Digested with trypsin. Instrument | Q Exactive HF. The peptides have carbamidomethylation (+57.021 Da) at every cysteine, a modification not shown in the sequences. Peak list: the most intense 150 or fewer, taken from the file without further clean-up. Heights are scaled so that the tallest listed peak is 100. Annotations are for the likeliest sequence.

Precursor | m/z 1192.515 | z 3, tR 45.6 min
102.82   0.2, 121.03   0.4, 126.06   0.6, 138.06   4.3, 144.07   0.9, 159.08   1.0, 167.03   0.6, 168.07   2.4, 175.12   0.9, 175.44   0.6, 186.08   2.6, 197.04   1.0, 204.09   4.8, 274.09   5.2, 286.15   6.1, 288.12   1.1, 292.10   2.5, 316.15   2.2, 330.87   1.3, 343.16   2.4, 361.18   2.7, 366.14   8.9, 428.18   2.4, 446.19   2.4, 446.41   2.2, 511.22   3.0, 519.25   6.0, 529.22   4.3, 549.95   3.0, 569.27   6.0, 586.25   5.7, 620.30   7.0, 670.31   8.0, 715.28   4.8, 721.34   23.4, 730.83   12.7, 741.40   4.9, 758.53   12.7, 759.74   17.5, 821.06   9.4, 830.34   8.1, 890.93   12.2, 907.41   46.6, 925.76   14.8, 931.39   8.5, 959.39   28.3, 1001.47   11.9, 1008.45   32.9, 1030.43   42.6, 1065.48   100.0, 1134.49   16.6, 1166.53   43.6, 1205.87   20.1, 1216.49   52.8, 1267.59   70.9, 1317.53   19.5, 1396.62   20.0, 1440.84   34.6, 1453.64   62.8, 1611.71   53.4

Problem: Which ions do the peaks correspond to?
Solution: 159.08 (int TG) | 175.12 (y1) | 286.15 (b2) | 288.12 (int GET) | 361.18 (y3) | 519.25 (y5) | 569.27 (b5) | 620.30 (y6) | 670.31 (b6) | 721.34 (y7) | 830.34 (b7) | 907.41 (y9) | 931.39 (a8) | 959.39 (b8) | 1008.45 (y10) | 1030.43 (b9) | 1065.48 (y11) | 1166.53 (y12) | 1216.49 (b11) | 1267.59 (y13) | 1317.53 (b12) | 1396.62 (y14) | 1453.64 (y15) | 1611.71 (y17)

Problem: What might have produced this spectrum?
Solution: {"REPGETCEAGETTGTGETTGTGETTGTGETTGTGER": "firm, 99%"}

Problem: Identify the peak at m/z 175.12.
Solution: m/z 175.12 is identified as y1, representing the last residue (R), charge 1+.

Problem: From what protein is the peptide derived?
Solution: Symplekin C-terminal domain-containing protein (TGRH88_061430, A0A7J6JTR6, Toxoplasma gondii), residues 1653 to 1688.

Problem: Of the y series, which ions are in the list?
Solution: y1, y3, y5, y6, y7, y9, y10, y11, y12, y13, y14, y15 and y17.

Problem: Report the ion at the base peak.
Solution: That's y11 at m/z 1065.48, in other words the last 11 residues (GTGETTGTGER), charge 1+.